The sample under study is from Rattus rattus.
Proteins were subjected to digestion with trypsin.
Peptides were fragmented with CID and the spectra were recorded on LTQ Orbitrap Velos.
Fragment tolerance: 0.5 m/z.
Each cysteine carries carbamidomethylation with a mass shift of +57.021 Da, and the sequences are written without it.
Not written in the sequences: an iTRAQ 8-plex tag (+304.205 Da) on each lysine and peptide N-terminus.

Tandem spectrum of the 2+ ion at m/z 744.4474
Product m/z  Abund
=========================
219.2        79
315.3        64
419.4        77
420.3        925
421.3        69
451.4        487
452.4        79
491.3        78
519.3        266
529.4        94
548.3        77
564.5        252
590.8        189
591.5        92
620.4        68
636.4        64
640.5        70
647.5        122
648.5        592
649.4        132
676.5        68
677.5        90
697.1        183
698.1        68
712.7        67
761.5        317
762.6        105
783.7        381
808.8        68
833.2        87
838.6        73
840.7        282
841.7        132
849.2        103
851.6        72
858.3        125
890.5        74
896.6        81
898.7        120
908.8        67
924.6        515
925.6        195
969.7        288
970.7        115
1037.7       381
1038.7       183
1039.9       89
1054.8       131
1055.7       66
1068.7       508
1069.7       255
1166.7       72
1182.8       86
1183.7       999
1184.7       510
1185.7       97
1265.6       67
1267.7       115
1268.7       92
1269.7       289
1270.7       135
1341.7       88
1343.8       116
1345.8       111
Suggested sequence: DVELYLK 99%
Mods: only the fixed ones
Chemical formula: C55[13C]14H114N14[15N]2O19
Precursor error: -3.6 ppm
Share of listed intensity explained: 52%
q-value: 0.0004
Measured neutral mass: 1486.880 Da
Residues the ladder does not order: none
Peaks accounted for:
451.4: y1
564.5: y2
840.7: y4
969.7: y5
1068.7: y6
420.3: b1
519.3: b2
648.5: b3
761.5: b4
924.6: b5
1037.7: b6
491.3: a2
620.4: a3
421.3: b1 iso1
452.4: y1 iso1
649.4: b3 iso1
762.6: b4 iso1
841.7: y4 iso1
925.6: b5 iso1
970.7: y5 iso1
1038.7: b6 iso1
1069.7: y6 iso1